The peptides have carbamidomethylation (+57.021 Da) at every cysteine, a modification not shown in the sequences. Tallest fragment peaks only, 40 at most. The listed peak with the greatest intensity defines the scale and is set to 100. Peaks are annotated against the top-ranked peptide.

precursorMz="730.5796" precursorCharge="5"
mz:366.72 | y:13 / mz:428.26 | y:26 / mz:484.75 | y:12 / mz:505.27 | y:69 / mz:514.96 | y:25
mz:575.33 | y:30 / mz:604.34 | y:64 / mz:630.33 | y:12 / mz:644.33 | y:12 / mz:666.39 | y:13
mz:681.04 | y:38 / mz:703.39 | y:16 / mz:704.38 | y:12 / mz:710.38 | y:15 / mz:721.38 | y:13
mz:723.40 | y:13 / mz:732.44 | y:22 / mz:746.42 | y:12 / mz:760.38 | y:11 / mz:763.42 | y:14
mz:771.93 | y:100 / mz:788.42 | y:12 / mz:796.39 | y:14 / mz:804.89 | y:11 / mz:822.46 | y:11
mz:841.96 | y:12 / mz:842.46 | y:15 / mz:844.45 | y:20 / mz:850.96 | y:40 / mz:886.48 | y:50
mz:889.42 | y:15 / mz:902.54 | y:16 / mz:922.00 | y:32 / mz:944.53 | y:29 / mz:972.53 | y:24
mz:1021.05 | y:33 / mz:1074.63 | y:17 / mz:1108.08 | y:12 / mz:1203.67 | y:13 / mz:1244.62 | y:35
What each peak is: 505.27: y5; 604.34: y6; 732.44: y7; 366.72: y7^2; 902.54: y9; 1074.63: y11; 1203.67: y12; 666.39: y13^2; 723.40: y14^2; 771.93: y15^2; 514.96: y15^3; 822.46: y16^2; 850.96: y17^2; 886.48: y18^2; 922.00: y19^2; 972.53: y20^2; 1021.05: y21^2; 681.04: y21^3; 1108.08: y23^2; 760.38: b6; 889.42: b7; 644.33: b11^2; 804.89: b14^2; 763.42: y15-NH3^2; 841.96: y17-H2O^2; 842.46: y17-NH3^2; 796.39: b14-NH3^2
Likeliest peptide: NIKSMWEKGNVFSSPTAAGTPNKETAGLKVGVSSR
Confidence: 0.99
PTMs: none | Chemical formula: C158H258N46O51S | Theoretical neutral mass: 3647.8730 Da | Error: -3.1 ppm | From protein: Caldesmon (CALD1, Q05682) | Protein positions: 711-745 | Protein's organism: Homo sapiens | Neutral mass: 3647.862 Da | Stretches of unproven order: N1-W6, K8-V11, T25-A26, G27-L28, G31-R35

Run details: The biological material was derived from Homo sapiens. Conditions of this sample: clinical group: rheumatoid arthritis; material: CD14+ monocytes; method: LC-MS/MS Q Exactive. The peptides come from proteins digested with trypsin. MS/MS fragmentation: HCD.